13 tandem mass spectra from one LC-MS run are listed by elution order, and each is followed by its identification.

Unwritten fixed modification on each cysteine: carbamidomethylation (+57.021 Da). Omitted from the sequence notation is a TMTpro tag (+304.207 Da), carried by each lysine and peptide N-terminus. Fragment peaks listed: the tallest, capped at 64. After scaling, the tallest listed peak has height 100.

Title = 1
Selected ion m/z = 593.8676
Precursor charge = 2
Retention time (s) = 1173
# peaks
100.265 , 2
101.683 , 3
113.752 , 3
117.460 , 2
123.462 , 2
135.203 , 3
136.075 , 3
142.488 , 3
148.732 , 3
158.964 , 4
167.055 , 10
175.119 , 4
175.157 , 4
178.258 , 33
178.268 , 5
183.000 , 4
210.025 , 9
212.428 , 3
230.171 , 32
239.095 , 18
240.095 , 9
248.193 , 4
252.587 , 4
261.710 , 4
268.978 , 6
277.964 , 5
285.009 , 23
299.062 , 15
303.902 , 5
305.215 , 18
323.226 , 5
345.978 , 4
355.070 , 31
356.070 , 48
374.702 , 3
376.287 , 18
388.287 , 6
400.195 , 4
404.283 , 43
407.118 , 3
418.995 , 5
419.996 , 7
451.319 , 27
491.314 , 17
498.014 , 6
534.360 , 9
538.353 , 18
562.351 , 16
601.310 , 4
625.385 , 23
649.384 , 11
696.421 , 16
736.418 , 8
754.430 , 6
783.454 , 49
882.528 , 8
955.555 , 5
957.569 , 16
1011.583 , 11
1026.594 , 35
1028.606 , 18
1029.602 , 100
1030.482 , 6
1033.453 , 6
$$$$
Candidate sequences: {"VSASHIIR": 0.98}
Matched intensity: 29%
Explained peaks:
175.119	y1
305.215	tag ion
376.287	a1
404.283	b1
491.314	b2
534.360	a3
538.353	y4
562.351	b3
625.385	y5
649.384	b4
696.421	y6
783.454	y7

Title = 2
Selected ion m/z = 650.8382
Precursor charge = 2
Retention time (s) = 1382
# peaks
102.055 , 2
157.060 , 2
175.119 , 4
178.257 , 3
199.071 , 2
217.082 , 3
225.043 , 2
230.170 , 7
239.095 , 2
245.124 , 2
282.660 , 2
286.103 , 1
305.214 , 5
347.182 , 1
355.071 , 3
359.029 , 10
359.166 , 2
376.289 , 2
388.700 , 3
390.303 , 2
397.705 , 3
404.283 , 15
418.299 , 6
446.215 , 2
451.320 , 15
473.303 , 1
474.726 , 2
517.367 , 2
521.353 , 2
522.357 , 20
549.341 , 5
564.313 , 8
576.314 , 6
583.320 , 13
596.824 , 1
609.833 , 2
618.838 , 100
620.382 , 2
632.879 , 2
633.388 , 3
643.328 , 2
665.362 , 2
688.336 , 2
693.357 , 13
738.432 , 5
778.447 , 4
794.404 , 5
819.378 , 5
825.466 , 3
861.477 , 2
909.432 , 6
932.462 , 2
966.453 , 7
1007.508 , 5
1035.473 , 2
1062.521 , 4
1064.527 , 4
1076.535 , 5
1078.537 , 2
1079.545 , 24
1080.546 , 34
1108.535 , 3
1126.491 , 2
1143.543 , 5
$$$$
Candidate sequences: {"LMTQM[Oxidation]NSR": 0.90}
Matched intensity: 34%
Explained peaks:
175.119	y1
245.124	y2-NH3
305.214	tag ion
359.166	y3-NH3
390.303	a1
418.299	b1
521.353	a2
549.341	b2
618.838	precursor-CH4SO++
688.336	y6-CH4SO
778.447	b4
819.378	y7-CH4SO
861.477	b5-CH4SO
1108.535	b7-H2O
Another precursor seems to contribute: VCETDGCSSEAK (3+), giving y1 451.320, y2 522.357, b2 564.313, b3 693.357, y4 738.432, b4 794.404, y5 825.466, b5 909.432, b6 966.453

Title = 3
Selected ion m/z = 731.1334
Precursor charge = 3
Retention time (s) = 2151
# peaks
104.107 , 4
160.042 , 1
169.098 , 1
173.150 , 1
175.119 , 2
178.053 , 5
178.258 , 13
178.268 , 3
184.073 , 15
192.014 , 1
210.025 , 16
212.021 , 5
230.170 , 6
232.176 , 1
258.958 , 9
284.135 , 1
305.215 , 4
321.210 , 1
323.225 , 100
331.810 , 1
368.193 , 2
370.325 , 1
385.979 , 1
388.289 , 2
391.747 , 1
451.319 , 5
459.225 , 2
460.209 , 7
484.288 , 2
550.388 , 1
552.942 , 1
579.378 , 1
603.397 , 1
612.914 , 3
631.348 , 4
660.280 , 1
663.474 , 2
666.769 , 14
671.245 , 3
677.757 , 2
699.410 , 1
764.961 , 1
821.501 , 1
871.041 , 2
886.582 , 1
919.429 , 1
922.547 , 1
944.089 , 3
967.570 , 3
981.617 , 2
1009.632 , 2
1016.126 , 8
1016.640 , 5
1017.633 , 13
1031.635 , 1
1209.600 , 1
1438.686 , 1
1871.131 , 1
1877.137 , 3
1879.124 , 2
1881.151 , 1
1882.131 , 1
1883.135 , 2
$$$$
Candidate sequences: {"DKDKELVK": 0.90}
Matched intensity: 8%
Explained peaks:
305.215	tag ion
451.319	y1
484.288	b3++
550.388	y2
612.914	y5++
663.474	y3
764.961	b5++
821.501	b6++
871.041	b7++
886.582	y7++
967.570	b3

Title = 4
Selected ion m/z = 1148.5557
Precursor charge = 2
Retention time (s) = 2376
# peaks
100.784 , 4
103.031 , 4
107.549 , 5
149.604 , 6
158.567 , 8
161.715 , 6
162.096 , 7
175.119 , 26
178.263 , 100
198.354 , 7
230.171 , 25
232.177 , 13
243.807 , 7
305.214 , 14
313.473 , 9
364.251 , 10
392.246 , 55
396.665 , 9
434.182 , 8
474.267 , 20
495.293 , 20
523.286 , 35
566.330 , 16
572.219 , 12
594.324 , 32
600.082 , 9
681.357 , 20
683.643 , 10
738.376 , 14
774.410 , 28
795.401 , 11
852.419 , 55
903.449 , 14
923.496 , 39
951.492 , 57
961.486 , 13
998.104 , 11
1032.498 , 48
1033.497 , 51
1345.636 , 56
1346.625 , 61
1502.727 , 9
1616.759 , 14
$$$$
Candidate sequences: {"SMASGGGVPTDEEQATGLER": 0.99}
Matched intensity: 65%
Explained peaks:
175.119	y1
305.214	tag ion
364.251	a1
392.246	b1
474.267	y4
495.293	a2
523.286	b2
566.330	a3
572.219	internal PTDEE
594.324	b3
681.357	b4
738.376	b5
774.410	y7
795.401	b6
852.419	b7
903.449	y8
923.496	a8
951.492	b8
1032.498	y9
1033.497	y9 13C
1345.636	y12

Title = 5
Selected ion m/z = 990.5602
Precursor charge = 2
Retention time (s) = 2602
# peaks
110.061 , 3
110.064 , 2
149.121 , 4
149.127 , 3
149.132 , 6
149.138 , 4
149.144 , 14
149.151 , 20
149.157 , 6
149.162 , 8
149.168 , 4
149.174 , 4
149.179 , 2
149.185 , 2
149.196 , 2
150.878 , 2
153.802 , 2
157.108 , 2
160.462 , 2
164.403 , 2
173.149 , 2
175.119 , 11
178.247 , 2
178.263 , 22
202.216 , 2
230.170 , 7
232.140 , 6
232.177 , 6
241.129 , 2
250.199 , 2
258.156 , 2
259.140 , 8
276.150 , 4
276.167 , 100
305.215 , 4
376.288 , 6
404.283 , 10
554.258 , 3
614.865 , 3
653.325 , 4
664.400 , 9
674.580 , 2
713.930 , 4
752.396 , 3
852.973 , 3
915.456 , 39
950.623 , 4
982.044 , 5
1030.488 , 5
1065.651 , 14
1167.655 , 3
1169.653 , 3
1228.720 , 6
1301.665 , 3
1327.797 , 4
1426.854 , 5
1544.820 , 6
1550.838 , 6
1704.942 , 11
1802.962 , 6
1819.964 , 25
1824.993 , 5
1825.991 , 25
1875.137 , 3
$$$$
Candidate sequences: {"VNKDYVVYDTR": 0.99}
Matched intensity: 53%
Explained peaks:
157.108	y1-H2O
175.119	y1
258.156	y2-H2O
259.140	y2-NH3
276.167	y2
305.215	tag ion
376.288	a1
404.283	b1
554.258	y4
614.865	b5++
653.325	y5
664.400	b6++
713.930	b7++
752.396	y6
852.973	b9++
915.456	y7
950.623	b3
982.044	precursor-NH3++
1030.488	y8
1065.651	b4
1228.720	b5
1327.797	b6
1426.854	b7
1704.942	b9

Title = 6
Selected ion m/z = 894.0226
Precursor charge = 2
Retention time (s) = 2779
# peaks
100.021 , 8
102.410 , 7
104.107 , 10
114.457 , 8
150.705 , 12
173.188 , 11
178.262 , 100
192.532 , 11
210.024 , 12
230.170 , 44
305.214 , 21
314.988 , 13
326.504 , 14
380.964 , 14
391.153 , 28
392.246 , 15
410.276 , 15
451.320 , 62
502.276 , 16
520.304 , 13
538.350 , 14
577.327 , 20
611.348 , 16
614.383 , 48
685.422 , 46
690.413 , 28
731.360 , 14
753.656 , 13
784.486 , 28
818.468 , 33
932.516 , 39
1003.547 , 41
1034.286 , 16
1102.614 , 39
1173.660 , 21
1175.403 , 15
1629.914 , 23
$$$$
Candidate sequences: {"SQGLQNAVAYK": 0.99}
Matched intensity: 51%
Explained peaks:
305.214	tag ion
392.246	b1
451.320	y1
520.304	b2
577.327	b3
614.383	y2
685.422	y3
690.413	b4
784.486	y4
818.468	b5
932.516	b6
1003.547	b7
1102.614	b8
1173.660	b9

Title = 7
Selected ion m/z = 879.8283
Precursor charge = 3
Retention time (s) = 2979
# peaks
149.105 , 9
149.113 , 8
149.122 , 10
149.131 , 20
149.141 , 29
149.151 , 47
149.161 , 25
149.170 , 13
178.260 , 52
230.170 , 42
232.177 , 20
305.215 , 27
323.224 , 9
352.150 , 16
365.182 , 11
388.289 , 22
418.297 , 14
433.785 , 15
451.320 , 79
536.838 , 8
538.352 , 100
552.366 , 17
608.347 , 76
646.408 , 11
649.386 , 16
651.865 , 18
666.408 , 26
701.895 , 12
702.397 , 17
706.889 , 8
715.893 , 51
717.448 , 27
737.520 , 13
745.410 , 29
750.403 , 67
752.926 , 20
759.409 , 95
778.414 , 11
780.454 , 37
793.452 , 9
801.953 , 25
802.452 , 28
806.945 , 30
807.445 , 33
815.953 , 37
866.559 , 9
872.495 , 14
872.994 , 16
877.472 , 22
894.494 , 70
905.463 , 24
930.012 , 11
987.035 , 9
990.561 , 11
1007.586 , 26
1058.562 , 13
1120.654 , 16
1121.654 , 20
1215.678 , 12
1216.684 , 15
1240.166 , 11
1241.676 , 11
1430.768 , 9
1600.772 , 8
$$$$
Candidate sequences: {"KESFDSQSLINNQSK": 0.99}
Matched intensity: 60%
Explained peaks:
305.215	tag ion
433.785	b2++
451.320	y1
538.352	y2
608.347	b5++
649.386	y3-NH3
651.865	b6++
666.408	y3
706.889	b7-H2O++
715.893	b7++
737.520	b1
750.403	b8-H2O++
759.409	b8++
780.454	y4
806.945	b9-H2O++
807.445	b9-NH3++
815.953	b9++
866.559	b2
872.495	b10++
872.994	b10++ 13C
877.472	y5-NH3
894.494	y5
990.561	y6-NH3
1007.586	y6
1120.654	y7
1121.654	y7 13C
1215.678	b5
1216.684	b5 13C
1430.768	b7

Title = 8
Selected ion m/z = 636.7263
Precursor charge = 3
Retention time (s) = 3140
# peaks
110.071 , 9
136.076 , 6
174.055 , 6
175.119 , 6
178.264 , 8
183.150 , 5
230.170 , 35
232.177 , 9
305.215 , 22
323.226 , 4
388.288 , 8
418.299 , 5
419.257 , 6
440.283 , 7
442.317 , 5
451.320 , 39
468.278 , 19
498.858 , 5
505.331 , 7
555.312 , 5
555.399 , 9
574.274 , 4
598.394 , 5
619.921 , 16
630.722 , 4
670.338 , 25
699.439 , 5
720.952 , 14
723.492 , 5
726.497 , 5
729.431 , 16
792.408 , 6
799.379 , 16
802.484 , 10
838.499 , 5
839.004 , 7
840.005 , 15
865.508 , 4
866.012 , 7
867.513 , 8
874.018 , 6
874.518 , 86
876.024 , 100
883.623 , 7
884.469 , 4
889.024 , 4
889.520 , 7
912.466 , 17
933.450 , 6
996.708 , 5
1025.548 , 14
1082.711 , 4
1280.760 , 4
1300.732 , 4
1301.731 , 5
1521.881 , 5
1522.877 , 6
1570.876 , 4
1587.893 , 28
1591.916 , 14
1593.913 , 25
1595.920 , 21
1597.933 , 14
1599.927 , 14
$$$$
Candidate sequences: {"YSDELLKK": 0.99}
Matched intensity: 32%
Explained peaks:
136.076	immonium Y
305.215	tag ion
440.283	a1
442.317	y2++
451.320	y1
468.278	b1
498.858	y3++
555.312	b2
555.399	y4++
619.921	y5++
630.722	precursor-H2O+++
670.338	b3
720.952	y7++
729.431	b7++
799.379	b4
883.623	y2
884.469	a5
912.466	b5
996.708	y3
1025.548	b6

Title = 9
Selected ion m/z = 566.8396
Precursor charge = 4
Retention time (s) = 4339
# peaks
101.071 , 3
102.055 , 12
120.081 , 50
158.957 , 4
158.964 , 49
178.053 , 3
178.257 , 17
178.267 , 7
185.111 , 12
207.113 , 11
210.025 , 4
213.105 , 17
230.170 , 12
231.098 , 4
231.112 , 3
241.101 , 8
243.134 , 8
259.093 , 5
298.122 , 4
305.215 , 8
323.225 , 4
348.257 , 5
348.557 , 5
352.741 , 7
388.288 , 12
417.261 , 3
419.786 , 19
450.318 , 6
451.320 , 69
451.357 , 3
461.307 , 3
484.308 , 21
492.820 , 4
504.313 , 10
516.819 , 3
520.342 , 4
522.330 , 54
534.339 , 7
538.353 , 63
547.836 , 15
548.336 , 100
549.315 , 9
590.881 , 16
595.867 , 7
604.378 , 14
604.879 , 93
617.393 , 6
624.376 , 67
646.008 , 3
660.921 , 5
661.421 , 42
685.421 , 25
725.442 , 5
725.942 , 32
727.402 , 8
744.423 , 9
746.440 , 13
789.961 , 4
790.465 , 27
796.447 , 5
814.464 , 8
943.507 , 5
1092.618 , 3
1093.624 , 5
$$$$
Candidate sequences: {"TKEQILEEFSK": 0.99}
Matched intensity: 56%
Explained peaks:
101.071	immonium Q
102.055	immonium E
120.081	immonium F
231.098	internal EE-CO
243.134	internal LE
259.093	internal EE
305.215	tag ion
419.786	b2++
451.320	y1
484.308	b3++
520.342	y2-H2O
538.353	y2
548.336	b4++
604.879	b5++
661.421	b6++
685.421	y3
725.942	b7++
790.465	b8++
796.447	y4-H2O
814.464	y4
943.507	y5

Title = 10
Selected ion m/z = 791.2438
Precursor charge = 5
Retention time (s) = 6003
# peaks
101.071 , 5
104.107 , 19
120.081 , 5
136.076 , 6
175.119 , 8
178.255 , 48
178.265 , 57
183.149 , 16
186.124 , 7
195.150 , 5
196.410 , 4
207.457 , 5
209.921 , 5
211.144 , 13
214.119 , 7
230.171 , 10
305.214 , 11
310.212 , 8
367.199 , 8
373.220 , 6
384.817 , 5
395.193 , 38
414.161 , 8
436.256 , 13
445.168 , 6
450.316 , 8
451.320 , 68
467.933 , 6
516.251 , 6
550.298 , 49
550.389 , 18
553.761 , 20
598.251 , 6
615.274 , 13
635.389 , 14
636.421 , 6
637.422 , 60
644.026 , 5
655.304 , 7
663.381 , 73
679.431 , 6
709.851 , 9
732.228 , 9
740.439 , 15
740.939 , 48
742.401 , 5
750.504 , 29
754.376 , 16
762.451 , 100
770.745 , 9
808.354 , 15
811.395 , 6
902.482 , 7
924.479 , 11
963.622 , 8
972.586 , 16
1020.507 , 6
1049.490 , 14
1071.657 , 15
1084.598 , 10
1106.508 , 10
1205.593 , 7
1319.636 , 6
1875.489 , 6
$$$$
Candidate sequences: {"MNIVPIVNTNDAVVPPAEPNSDLQGVNVISVK": 0.90}
Matched intensity: 56%
Explained peaks:
101.071	immonium Q
183.149	internal PI-CO
186.124	internal VN-CO
211.144	internal PI
214.119	internal VN
305.214	tag ion
310.212	y3-H2O++
395.193	internal PPAE
414.161	internal PNSD
436.256	b1
445.168	internal NTND
451.320	y1
550.298	b2
550.389	y2
635.389	a3
637.422	y3
655.304	internal PNSDLQ
663.381	b3
750.504	y4
762.451	b4
963.622	y6
972.586	b6
1071.657	b7
1084.598	y18++

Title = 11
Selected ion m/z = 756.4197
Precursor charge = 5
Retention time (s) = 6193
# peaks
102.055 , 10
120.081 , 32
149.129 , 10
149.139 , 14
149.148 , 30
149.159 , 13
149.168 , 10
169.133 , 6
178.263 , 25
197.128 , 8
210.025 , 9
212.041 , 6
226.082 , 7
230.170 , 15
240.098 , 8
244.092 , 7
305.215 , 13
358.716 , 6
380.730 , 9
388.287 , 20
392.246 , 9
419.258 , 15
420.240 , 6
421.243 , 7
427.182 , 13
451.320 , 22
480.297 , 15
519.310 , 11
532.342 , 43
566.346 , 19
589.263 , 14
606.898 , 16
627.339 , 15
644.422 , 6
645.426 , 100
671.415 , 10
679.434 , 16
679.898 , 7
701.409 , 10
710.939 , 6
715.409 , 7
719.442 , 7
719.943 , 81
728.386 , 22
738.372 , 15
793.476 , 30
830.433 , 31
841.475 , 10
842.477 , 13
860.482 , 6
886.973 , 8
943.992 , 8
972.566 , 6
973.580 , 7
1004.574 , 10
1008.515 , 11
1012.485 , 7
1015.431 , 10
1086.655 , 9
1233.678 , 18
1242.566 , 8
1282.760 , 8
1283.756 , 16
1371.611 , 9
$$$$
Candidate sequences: {"NIIPFDQM[Oxidation]TIDDLNEIFPETKLDK": 0.90}
Matched intensity: 46%
Explained peaks:
102.055	immonium E
120.081	immonium F
244.092	internal DQ
305.215	tag ion
419.258	b1
451.320	y1
480.297	y7+++
532.342	b2
566.346	y2
606.898	y5++
645.426	b3
671.415	y6++
679.434	y3
710.939	y7-H2O++
719.943	y7++
793.476	y8++
1004.574	b6

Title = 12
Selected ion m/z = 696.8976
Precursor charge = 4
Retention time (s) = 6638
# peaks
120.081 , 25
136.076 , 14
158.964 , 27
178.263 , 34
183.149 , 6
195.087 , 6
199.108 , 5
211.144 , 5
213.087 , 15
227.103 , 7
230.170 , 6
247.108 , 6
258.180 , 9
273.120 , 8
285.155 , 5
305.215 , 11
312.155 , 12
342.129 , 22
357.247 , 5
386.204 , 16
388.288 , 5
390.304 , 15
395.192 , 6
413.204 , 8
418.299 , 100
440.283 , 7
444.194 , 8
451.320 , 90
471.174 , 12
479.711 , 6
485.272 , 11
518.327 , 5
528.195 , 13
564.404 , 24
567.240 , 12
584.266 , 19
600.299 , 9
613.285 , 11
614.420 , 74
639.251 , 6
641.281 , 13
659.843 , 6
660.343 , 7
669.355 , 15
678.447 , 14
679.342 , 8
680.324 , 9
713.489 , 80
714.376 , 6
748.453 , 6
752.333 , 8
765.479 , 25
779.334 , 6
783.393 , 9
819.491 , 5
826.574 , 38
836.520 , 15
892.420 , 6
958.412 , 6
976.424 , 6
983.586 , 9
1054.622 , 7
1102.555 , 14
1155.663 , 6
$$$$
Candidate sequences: {"IPVVLPEDEGIYTAFASNIK": 0.99}
Matched intensity: 66%
Explained peaks:
120.081	immonium F
136.076	immonium Y
183.149	internal LP-CO
199.108	internal PE-CO
211.144	internal LP
227.103	internal PE
273.120	internal ASN
305.215	tag ion
342.129	internal PED
386.204	internal ASNI
390.304	a1
418.299	b1
451.320	y1
471.174	internal PEDE
528.195	internal PEDEG
564.404	y2
614.420	b3
641.281	internal PEDEGI
678.447	y3
713.489	b4
748.453	y4-NH3
765.479	y4
819.491	y5-NH3
826.574	b5
836.520	y5
983.586	y6
1054.622	y7
1155.663	y8

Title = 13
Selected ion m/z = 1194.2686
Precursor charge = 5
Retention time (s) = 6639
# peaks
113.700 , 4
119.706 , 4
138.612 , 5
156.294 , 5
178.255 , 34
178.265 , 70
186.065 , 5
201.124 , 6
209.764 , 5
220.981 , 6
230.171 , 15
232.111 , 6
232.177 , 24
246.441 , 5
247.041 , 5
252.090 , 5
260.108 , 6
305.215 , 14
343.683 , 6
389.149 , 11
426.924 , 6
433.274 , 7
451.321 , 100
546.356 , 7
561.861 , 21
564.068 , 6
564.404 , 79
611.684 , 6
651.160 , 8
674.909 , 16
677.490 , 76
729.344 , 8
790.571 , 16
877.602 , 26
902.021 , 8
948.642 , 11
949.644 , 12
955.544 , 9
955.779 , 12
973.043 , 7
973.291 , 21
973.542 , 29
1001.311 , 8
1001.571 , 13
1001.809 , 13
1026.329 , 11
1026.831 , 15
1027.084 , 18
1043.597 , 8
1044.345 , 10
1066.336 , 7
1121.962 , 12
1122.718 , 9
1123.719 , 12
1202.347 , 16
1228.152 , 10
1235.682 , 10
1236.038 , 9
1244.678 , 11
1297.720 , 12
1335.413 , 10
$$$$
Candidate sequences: {"AGISGKPEPTIEWYKDDKELQTNALVCVENSTDLASILIK": 0.90}
Matched intensity: 44%
Explained peaks:
305.215	tag ion
389.149	internal CVE
433.274	b2
451.321	y1
546.356	b3
561.861	b6++
564.404	y2
674.909	b8++
677.490	y3
790.571	y4
877.602	y5
948.642	y6
949.644	y6 13C
1122.718	b6
1123.719	b6 13C

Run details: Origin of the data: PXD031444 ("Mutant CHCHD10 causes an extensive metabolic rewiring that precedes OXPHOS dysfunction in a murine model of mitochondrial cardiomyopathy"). The sample was sourced from Mus musculus. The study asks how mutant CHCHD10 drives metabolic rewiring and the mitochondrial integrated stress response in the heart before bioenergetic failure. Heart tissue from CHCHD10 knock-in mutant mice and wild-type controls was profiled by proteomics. The sample: material: heart. Protease used: trypsin. Instrument: Orbitrap Fusion Lumos; fragmentation: HCD.